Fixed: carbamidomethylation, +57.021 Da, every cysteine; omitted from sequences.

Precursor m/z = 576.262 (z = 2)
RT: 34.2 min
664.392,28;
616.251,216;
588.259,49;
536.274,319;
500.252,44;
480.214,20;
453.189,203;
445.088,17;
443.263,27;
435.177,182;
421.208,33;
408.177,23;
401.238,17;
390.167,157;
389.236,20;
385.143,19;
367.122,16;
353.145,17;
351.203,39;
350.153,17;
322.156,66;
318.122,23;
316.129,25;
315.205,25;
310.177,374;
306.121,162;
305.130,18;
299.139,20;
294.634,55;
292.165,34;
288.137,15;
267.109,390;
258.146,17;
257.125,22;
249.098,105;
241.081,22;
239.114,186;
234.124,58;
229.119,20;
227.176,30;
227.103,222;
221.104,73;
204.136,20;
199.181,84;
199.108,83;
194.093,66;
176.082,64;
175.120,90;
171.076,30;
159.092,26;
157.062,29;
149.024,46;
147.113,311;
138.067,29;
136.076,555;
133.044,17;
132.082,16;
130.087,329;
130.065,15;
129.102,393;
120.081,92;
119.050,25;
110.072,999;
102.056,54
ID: HEWYPEYK
ID confidence: secure
Theoretical neutral mass: 1150.5084 Da; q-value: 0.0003; Precursor neutral mass: 1150.509 Da; Order taken from the database: H1-E2, P5-E6
Peaks accounted for:
immonium E	102.06
immonium H	110.07
y1-H2O	129.10
y1-NH3	130.09
immonium Y	136.08
y1	147.11
immonium W	159.09
internal-PE-CO	199.11
internal-PE	227.10
a2	239.11
b2-H2O	249.10
b2	267.11
internal-EW-CO	288.14
y2-H2O	292.17
y2	310.18
internal-EW	316.13
internal-WY-CO	322.16
internal-WY	350.15
internal-YPE	390.17
y3-H2O	421.21
b3-H2O	435.18
b3	453.19
y4	536.27
a4	588.26
b4	616.25

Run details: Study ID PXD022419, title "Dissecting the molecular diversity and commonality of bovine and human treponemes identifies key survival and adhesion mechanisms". Conditions of this sample: material: cell pellet. The protease used was trypsin. Instrument: Q Exactive.